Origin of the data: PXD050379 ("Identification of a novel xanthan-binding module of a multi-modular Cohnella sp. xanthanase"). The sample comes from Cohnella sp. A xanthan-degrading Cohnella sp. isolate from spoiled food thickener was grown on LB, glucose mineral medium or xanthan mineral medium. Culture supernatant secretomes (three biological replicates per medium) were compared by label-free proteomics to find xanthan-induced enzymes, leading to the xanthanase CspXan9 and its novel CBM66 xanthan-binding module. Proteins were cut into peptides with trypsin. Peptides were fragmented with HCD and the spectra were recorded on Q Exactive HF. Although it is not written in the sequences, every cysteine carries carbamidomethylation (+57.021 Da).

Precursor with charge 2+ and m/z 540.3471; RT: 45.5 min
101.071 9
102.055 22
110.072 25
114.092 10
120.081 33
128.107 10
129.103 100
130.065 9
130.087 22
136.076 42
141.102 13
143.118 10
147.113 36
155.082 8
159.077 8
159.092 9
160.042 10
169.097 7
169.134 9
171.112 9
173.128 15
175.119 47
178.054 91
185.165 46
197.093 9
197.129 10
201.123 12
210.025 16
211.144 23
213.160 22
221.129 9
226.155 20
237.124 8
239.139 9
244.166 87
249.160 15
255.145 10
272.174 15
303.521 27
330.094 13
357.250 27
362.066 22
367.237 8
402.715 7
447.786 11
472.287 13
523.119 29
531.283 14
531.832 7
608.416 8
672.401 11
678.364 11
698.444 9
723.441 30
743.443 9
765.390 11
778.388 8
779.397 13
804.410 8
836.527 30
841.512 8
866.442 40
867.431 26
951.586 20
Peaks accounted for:
147.113 → y1
244.166 → y2
357.250 → y3
698.444 → y6
447.786 → y8 2+
951.586 → y9
608.416 → b6
723.441 → b7
836.527 → b8
129.103 → y1-H2O
130.087 → y1-NH3
226.155 → y2-H2O
169.097 → b2-NH3
531.832 → parent-NH3 2+
367.237 → internal-GPVL
Call: KGPVLIDIPK [99%]
Modified residues: none
Molecular formula: C51H90N12O13
Bond coverage: 7 of 9
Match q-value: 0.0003
Measured neutral mass: 1078.680 Da
Order not fixed by the main ion series: P3-V4